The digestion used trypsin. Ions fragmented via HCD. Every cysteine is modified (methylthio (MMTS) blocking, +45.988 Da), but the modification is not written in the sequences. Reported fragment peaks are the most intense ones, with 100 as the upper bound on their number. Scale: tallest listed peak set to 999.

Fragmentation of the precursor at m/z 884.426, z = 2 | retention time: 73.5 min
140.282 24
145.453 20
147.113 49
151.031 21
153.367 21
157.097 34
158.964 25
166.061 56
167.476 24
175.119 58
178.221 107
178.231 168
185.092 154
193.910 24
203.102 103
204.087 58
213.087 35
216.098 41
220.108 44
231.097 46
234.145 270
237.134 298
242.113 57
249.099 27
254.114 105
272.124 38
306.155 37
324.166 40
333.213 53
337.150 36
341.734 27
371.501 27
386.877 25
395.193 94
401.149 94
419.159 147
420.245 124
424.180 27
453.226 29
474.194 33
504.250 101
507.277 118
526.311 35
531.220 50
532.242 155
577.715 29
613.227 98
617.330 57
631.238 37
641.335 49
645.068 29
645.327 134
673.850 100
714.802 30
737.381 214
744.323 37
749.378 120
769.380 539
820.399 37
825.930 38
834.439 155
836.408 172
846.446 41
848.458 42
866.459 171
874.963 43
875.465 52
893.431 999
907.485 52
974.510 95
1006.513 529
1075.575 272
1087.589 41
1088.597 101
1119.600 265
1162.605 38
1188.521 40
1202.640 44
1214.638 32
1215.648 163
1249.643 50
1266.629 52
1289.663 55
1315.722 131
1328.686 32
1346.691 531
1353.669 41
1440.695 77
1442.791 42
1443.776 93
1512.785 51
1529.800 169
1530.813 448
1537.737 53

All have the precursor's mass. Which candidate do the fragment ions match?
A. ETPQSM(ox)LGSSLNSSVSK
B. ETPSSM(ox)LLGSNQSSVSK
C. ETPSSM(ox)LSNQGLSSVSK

B. Count the b and y ions that match: 9 for A, 15 for B and 13 for C.

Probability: 99%
Peak assignments: y9 893.431 | y15(2+) 769.380 | y10 1006.513 | y2 234.145 | y11 1119.600 | y15-CH4SO(2+) 737.381 | y8 836.408 | internal-PSSM(ox)L 532.242 | internal-PSSM(ox) 419.159 | internal-PSSM(ox)LL 645.327 | y4 420.245 | y7 749.378 | y5 507.277 | internal-PSS-H2O 254.114 | a2 203.102 | y14 1440.695 | y6-H2O 617.330 | y13-CH4SO 1289.663 | y3 333.213 | y12 1266.629 | y1 147.113 | b2 231.097 | y12-CH4SO 1202.640 | y13 1353.669 | internal-PSS 272.124 | b7-H2O 744.323 | b6-H2O 631.238 | b2-H2O 213.087